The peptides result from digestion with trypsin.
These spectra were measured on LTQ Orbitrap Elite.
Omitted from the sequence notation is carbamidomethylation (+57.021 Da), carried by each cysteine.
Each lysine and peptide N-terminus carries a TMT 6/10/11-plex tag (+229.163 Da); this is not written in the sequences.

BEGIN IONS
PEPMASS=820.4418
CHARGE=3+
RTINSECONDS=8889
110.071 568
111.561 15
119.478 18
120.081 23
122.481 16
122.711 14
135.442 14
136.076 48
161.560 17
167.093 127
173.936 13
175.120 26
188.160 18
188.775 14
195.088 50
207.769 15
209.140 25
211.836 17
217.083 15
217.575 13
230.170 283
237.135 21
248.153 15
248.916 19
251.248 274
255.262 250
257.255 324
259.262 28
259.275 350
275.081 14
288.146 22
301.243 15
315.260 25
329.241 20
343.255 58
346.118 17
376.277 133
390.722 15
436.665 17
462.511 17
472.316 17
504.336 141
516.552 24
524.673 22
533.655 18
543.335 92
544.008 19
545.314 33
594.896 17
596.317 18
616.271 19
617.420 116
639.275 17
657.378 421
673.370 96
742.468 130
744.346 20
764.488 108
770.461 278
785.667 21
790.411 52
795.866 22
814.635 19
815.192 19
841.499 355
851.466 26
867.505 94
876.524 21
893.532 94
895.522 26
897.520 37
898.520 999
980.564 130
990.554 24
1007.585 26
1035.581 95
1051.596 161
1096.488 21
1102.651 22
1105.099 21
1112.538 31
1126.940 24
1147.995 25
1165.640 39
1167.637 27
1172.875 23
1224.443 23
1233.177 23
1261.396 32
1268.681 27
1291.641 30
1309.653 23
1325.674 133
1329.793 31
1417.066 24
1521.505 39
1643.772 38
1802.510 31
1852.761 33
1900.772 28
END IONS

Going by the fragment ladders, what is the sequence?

The precursor m/z of 820.4418 at charge 3+ translates to a neutral mass of 2458.304 Da.

y ladder (C-terminus first), start = water + proton (19.018):
y1 376.277: +357.259 = K(+229.16)
y2 504.336: +128.059 = Q
y3 617.420: +113.084 = L/I
y4 764.488: +147.068 = F
y5 893.532: +129.044 = E
y6 980.564: +87.032 = S
y7 1051.596: +71.032 = A
y8 1165.640: +114.044 = N
y9 1325.674: +160.034 = C(+57.02)
Final y -> MH+: 1133.64 = unidentified residues

b series, N-terminal residue first, counted from a proton (1.007):
b1 343.255: +342.248 = L/I with the terminal +229.16
b3 543.335: +200.080 = a gap that fits A + E (order open)
b4 657.378: +114.043 = N
b5 770.461: +113.083 = L/I
b6 841.499: +71.038 = A
b7 898.520: +57.021 = G
b8 1035.581: +137.061 = H

Between the cleavages of b 1035.581 and y 1325.674, by the precursor mass: 99.06 = V

These steps get as far as L<gap 200.080>NLAGHVCNASEFLQK, leaving the gaps open. Mass does not tell L from I, so L stands for either.

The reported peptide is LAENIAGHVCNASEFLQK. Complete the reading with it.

200.080 = AE (calculated 200.080)
Total: 2458.304 Da calculated, 2458.304 Da from the precursor.

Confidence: confident
Assignments: 110.071: immonium H | 120.081: immonium F | 167.093: GH-CO internal | 195.088: GH internal | 209.140: HV-CO internal | 217.083: SE internal | 230.170: intact tag | 237.135: HV internal | 275.081: CN internal | 315.260: a1 | 343.255: b1 | 346.118: CNA internal | 376.277: y1 | 504.336: y2 | 543.335: b3 | 617.420: y3 | 657.378: b4 | 742.468: a5 | 764.488: y4 | 770.461: b5 | 841.499: b6 | 893.532: y5 | 898.520: b7 | 980.564: y6 | 1007.585: a8 | 1035.581: b8 | 1051.596: y7 | 1165.640: y8 | 1325.674: y9